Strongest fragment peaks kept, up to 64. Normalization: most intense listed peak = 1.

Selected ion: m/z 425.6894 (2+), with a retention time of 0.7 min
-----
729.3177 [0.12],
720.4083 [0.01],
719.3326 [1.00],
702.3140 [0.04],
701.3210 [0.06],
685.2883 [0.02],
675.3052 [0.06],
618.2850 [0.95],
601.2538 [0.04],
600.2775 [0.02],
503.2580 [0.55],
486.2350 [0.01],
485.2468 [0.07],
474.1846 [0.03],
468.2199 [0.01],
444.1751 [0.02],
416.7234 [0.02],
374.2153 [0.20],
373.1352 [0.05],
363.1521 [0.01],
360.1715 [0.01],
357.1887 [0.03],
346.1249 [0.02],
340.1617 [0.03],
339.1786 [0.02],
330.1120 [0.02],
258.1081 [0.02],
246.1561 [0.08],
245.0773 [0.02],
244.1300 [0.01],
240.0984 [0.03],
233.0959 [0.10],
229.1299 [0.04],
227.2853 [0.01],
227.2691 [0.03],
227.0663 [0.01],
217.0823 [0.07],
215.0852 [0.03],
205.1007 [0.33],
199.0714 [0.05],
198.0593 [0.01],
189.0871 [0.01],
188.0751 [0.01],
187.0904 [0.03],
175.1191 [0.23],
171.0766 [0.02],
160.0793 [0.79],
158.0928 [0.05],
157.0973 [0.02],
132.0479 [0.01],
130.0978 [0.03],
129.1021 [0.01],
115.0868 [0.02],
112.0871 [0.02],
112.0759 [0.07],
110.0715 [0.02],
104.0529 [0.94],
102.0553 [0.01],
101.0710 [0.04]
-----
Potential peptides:
1. MTDEQAR | 0.99
PTMs: none
Chemical formula: C32H55N11O14S
Matched intensity: 78%
Order taken from the database: none
Marked peaks:
101.0710,immonium Q
102.0553,immonium E
104.0529,immonium M
112.0871,immonium R-17
158.0928,y1-17
175.1191,y1
189.0871,internal TD-28
199.0714,internal TD-18
205.1007,a2
215.0852,b2-18
217.0823,internal TD
227.0663,internal DE-18
229.1299,y2-17
233.0959,b2
240.0984,internal EQ-18
245.0773,internal DE
246.1561,y2
258.1081,internal EQ
330.1120,b3-18
346.1249,internal TDE
357.1887,y3-17
360.1715,y6^2
373.1352,internal DEQ
374.2153,y3
444.1751,internal DEQA
474.1846,internal TDEQ
485.2468,y4-18
486.2350,y4-17
503.2580,y4
600.2775,y5-18
601.2538,y5-17
618.2850,y5
701.3210,y6-18
719.3326,y6

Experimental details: The enzyme used for digestion was trypsin. Note that fragmentation was by HCD.